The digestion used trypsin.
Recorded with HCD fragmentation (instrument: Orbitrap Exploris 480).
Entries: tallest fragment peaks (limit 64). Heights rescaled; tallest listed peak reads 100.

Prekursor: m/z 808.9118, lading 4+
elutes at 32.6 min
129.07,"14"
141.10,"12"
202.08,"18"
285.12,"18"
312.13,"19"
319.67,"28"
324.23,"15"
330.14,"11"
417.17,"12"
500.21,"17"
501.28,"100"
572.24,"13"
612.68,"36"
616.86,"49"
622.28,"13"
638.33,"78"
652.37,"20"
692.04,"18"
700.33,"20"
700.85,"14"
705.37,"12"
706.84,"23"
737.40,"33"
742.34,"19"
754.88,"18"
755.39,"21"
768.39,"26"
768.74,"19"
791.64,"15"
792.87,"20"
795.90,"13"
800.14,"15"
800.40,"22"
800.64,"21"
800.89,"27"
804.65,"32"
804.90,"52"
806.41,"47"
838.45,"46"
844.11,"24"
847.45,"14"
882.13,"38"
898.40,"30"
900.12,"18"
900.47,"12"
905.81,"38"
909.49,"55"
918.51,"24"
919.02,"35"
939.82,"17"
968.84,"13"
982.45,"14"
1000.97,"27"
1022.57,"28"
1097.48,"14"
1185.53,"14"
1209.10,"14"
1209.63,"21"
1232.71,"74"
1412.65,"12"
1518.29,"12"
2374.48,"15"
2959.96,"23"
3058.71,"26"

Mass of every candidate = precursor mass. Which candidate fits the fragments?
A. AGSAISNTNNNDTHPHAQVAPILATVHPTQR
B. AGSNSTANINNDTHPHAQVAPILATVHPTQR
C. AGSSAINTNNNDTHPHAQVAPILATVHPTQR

B, peptide AGSNSTANINNDTHPHAQVAPILATVHPTQR.

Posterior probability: 0.99
What each peak is:
y4	501.28
y5	638.33
y11	1232.71
y8	909.49
precursor-NH3 4+ 13C	804.90
y11 2+	616.86
y22 3+	806.41
y7	838.45
y25 3+	905.81
y24 3+	882.13
y17 3+	612.68
y17 2+ 13C	919.02
y6	737.40
precursor-NH3 4+	804.65
y5 2+	319.67
y9	1022.57
b20 2+	1000.97
y17 2+	918.51
y23 3+	844.11
y12 2+	652.37
b4-H2O	312.13
int(SN)	202.08
y19 3+	692.04
b6-H2O	500.21
int(PIL)	324.23
b2	129.07
y22 2+	1209.10
b7-NH3	572.24
b5	417.17
b4	330.14